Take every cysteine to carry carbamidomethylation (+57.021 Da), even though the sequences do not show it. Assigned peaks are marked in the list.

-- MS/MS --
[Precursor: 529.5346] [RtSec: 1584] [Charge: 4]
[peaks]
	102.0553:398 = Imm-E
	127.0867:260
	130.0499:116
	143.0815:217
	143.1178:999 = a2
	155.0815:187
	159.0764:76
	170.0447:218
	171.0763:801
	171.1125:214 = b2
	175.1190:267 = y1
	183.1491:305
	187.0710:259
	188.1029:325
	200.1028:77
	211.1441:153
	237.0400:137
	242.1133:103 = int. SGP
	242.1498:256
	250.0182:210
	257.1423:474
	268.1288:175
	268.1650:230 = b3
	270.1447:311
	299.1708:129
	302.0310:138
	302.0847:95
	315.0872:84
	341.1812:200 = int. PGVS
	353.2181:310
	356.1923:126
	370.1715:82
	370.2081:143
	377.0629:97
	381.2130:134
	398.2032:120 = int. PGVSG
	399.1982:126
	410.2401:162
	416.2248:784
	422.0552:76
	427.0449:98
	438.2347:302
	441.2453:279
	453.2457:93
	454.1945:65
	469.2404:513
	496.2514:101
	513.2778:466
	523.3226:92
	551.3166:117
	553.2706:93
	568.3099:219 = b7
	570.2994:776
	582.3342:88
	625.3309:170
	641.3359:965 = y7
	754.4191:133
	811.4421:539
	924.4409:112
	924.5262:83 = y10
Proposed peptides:
- GIPGVSGSVGEPGPIGISGPPGAR - highly likely
Molecular formula: C92H151N27O30; Calculated monoisotopic mass: 2114.1120 Da; Intensity explained: 26%; Bonds covered: 6 of 23; Observed mass: 2114.109 Da; Residues whose order the peaks leave open: G1-I2, G4-G7, S8-P14, I15-I17, S18-A23

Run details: Cleaved with trypsin. Acquisition was done on Q Exactive.